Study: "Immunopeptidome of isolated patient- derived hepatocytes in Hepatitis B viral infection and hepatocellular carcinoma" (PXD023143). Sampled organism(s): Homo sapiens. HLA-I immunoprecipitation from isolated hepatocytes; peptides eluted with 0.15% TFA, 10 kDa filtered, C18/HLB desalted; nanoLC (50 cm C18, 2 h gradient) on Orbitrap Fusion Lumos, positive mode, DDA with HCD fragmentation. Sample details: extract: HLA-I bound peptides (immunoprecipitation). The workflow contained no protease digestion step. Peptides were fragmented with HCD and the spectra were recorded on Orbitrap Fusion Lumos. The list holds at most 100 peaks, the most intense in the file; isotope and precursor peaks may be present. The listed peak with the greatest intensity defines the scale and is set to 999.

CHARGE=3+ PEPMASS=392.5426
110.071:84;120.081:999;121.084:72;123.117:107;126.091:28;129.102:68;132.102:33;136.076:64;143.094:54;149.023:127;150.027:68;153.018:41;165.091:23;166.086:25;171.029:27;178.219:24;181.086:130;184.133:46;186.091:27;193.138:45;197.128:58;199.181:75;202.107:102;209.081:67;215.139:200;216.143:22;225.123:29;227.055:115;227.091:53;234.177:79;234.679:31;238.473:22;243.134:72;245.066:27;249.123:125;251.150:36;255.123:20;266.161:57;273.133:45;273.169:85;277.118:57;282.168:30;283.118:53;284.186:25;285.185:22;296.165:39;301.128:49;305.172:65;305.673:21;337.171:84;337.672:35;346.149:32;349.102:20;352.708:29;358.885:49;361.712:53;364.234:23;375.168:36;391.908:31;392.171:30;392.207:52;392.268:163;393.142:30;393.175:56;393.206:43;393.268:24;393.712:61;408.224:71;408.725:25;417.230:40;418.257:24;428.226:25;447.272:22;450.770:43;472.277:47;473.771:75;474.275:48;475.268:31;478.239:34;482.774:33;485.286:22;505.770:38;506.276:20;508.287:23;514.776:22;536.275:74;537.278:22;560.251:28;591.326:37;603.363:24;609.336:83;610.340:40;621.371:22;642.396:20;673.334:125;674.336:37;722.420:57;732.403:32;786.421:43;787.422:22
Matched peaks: 132.102 y1 +L, 536.275 y4 +KEM[Oxidation], 673.334 y5 +H, 337.171 y5++, 786.421 y6 +L, 514.776 y8++ +EL, 277.118 b2 +FE, 215.139 y2-CH4SO, 472.277 y4-CH4SO, 609.336 y5-CH4SO, 305.172 y5-CH4SO++, 722.420 y6-CH4SO, 482.774 y8-CH4SO++, 505.770 y8-H2O++, 249.123 a2, 364.234 LLH internal, 508.287 LHKE internal, 110.071 imm. H, 120.081 imm. F, 121.084 imm. F isotope, 216.143 y2-CH4SO isotope, 305.673 y5-CH4SO++ isotope, 337.672 y5++ isotope, 506.276 y8-H2O++ isotope, 537.278 y4 isotope, 610.340 y5-CH4SO isotope, 674.336 y5 isotope, 787.422 y6 isotope
Possible identities:
1) FELLHKEM[Oxidation]L [confident, 99%]
Mass error: +0.3 ppm | Explained intensity: 42% | Protein: DNA damage-binding protein 1 (DDB1, Q16531) | Location: 574-582 | Stretches of unproven order: K6-M8